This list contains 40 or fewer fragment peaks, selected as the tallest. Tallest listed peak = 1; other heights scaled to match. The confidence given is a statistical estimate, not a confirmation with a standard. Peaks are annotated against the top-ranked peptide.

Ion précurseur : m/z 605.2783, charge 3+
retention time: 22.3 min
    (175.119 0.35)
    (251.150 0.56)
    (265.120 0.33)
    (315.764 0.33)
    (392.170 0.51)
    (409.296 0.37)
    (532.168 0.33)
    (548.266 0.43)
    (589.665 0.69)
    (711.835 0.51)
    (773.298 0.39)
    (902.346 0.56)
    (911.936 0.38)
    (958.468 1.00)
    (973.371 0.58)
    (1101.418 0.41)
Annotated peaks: y8 at 973.371, y7 at 902.346, b14(2+) at 711.835, y3 at 392.170, y10 at 1101.418, y6 at 773.298, y1 at 175.119, y4(2+) at 265.120
Suggested sequence: KAGQLSQGAAEEDHGC(+57.02)R (confidence 90%)
Mods: carbamidomethylation on C16 | Elemental formula: C71H116N26O28S | Error: -2.3 ppm | Intensity explained: 47% | Bonds covered: 7 of 16 | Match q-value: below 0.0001 | Protein match: C-type mannose receptor 2 (MRC2, Q9UBG0) | Protein positions: 506-522 | Observed mass: 1812.813 Da | Residues the ladder does not order: K1-Q7, G8-A9, E12-D13, G15-C16

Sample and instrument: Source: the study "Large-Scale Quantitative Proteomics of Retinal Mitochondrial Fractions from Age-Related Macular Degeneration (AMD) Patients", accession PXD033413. Taxonomy: Homo sapiens. Experimental condition: material: retinal pigment epithelium, organelle-enriched fraction; clinical group: no AMD (Minnesota Grading System stage 1). Digestion protease: trypsin. Acquisition instrument: Orbitrap Fusion Lumos.